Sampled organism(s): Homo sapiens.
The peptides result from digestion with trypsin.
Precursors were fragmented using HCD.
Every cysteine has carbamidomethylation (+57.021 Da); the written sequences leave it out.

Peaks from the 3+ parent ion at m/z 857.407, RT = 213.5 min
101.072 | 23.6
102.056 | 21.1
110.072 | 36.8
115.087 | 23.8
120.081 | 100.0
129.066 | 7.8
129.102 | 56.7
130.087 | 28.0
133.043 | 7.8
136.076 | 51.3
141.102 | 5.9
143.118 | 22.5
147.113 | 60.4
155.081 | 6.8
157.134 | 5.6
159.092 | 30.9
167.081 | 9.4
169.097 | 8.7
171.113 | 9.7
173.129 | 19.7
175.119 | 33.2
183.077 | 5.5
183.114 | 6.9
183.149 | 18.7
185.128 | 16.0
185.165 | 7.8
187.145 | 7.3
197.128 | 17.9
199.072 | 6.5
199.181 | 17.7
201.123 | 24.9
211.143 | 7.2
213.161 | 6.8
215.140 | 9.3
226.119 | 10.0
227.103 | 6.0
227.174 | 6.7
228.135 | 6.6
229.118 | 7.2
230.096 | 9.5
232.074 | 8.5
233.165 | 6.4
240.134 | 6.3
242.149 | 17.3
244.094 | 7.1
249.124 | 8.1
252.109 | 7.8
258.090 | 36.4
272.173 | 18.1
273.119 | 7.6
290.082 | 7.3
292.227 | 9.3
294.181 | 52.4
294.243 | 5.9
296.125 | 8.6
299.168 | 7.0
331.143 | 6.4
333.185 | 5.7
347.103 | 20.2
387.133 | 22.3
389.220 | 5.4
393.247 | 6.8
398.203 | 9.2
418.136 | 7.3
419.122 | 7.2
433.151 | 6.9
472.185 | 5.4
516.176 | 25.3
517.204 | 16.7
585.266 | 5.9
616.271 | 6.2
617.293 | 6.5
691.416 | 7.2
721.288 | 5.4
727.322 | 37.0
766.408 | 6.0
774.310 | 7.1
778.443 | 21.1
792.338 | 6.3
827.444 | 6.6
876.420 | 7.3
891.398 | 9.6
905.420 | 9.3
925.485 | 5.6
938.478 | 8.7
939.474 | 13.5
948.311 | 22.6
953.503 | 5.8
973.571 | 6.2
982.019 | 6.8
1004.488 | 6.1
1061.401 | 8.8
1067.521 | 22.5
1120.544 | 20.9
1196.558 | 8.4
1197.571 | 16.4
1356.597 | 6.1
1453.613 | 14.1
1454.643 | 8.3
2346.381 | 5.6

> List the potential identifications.
[Carbamyl]-VADGMVFGALLPCEECSGQLVFK [high, 99%]

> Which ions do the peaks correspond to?
y1 at 147.11, y2 at 294.18, y3 at 393.25, y3 2+ at 197.13, y6 at 691.42, y7 at 778.44, y8 at 938.48, y9 at 1067.52, y10 at 1196.56, y11 at 1356.60, y12 2+ at 727.32, b5 at 517.20, b6 at 616.27, b9 at 891.40, b10 at 1004.49, y1-H2O at 129.10, y1-NH3 at 130.09, a1 at 115.09, int GAL at 242.15, int ADG at 244.09, int SGQ at 273.12, int PCE at 387.13, int FGAL at 389.22, int CEE at 419.12, int CSGQ at 433.15, int PCEE at 516.18, Imm-Q at 101.07, Imm-E at 102.06, Imm-F at 120.08, Imm-C(cam) at 133.04